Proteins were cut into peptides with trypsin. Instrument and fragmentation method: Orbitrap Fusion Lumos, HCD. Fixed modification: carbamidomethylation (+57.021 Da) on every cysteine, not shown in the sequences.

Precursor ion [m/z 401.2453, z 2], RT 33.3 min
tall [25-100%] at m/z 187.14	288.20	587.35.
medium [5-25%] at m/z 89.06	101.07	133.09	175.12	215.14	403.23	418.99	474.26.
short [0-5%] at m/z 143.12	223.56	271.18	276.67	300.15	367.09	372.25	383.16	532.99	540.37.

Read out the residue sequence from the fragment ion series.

The uncharged mass of the precursor at m/z 401.2453 (2+) is 800.476 Da.

The y series goes from the C-terminus, and its starting value is water plus a proton (19.018):
y1 175.12: +156.10 = R
y2 288.20: +113.08 = L/I
y3 403.23: +115.03 = D
y4 474.26: +71.03 = A
y5 587.35: +113.09 = L/I
Subtract the last y ion from the whole peptide (MH+): 214.13 = a gap (could be L/I + T, in either order)

That gives [214.13 Da]LADLR; these steps do not settle the rest. Mass does not tell L from I, so L stands for either.

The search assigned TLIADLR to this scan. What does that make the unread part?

214.13 = TL (calculated 214.132)
Total: 800.476 Da calculated, 800.476 Da from the precursor.

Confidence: 98%
Peak assignments: 175.12 y1, 288.20 y2, 403.23 y3, 474.26 y4, 587.35 y5, 215.14 b2, 271.18 y2-NH3, 187.14 a2, 300.15 int. IAD